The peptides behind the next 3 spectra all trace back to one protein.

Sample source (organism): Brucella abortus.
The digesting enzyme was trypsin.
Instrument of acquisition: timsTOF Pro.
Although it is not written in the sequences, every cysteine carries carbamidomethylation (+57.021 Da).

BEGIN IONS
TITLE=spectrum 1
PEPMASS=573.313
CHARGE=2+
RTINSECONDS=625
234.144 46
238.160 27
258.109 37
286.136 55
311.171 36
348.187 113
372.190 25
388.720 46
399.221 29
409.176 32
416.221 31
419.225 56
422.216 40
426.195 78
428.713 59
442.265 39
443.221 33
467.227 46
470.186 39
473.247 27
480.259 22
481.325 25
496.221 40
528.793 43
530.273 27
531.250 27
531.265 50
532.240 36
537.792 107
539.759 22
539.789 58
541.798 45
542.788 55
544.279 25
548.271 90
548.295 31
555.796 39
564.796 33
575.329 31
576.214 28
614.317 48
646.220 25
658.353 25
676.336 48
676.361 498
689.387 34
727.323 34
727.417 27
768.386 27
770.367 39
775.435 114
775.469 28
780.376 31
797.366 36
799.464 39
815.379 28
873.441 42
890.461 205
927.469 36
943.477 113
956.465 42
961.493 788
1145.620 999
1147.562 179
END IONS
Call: AIADVKEANSK
Assignment confidence: 99%
Peak annotations: 234.14: y2, 348.19: y3, 399.22: internal IADV, 419.23: y4, 443.22: internal KEAN, 537.79: y10 2+, 548.27: y5, 564.80: precursor-NH3 2+, 658.35: y6-H2O, 676.36: y6, 775.44: y7, 890.46: y8, 943.48: y9-H2O, 961.49: y9, 1145.62: precursor

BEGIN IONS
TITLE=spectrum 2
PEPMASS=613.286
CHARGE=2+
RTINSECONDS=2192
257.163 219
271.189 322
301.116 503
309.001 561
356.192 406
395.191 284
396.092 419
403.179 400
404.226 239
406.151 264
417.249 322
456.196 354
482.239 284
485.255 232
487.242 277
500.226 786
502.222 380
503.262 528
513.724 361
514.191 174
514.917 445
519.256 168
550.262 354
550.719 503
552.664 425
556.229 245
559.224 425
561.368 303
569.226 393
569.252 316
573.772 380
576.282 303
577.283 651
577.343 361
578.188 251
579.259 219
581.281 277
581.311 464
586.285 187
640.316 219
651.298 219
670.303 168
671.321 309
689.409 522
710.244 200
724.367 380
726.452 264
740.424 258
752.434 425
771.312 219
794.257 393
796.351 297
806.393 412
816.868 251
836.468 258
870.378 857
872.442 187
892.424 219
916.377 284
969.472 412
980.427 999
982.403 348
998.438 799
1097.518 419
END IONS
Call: AGVQFM[+15.9949]GDWAK
Assignment confidence: 99%
Peak annotations: 356.19: b4, 404.23: y3, 485.26: b5-H2O, 502.22: y4-NH3, 503.26: b5, 519.26: y4, 569.25: y10-NH3 2+, 576.28: y5, 870.38: y7, 980.43: y8-H2O, 998.44: y8, 1097.52: y9

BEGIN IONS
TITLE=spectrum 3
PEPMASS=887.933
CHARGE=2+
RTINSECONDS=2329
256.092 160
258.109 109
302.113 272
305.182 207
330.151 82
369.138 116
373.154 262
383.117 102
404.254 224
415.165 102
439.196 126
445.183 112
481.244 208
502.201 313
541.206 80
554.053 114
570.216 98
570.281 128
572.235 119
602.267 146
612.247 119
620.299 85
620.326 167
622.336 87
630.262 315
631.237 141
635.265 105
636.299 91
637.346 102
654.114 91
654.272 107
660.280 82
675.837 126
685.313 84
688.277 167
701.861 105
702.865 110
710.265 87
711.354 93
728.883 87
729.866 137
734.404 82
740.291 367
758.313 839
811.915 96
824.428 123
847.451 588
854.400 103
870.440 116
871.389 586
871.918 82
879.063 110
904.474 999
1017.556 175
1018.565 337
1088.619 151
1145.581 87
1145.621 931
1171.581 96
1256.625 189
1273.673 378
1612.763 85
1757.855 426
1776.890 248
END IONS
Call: DWAEQGALGNLDTVASK
Assignment confidence: 99%
Peak annotations: 258.11: internal EQ, 302.11: b2, 305.18: y3, 373.15: b3, 404.25: y4, 502.20: b4, 612.25: b5-H2O, 620.33: y6, 630.26: b5, 637.35: y13 2+, 701.86: y14 2+, 740.29: b7-H2O, 758.31: b7, 847.45: y8, 871.39: b8, 904.47: y9, 1017.56: y10, 1145.62: y12, 1273.67: y13

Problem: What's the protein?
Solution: Probable sugar-binding periplasmic protein (BruAb2_0537, O06875).

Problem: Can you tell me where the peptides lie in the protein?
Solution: DWAEQGALGNLDTVASK (101-117), AGVQFMGDWAK (264-274), AIADVKEANSK (361-371).

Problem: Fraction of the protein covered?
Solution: They cover 9% of the protein, 39 of its 421 residues.